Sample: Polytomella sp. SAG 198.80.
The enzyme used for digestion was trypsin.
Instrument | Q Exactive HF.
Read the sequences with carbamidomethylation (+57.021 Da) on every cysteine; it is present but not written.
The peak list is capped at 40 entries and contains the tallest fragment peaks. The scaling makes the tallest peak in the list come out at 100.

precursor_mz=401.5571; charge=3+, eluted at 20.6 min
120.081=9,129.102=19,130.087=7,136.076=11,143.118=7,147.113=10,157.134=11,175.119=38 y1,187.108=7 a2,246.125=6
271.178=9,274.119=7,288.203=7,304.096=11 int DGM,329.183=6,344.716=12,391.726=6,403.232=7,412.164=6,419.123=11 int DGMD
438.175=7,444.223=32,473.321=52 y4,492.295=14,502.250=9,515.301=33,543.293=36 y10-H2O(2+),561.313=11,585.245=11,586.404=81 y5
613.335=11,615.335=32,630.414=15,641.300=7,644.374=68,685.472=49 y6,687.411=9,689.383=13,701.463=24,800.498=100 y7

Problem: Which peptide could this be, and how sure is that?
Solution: VDGMDVLAVKR (prob. 99%)

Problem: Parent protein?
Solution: Pyruvate dehydrogenase E1 component subunit alpha (PPAR00522_LOCUS11481, A0A7S0UY10, Polytomella parva), residues 258 to 268.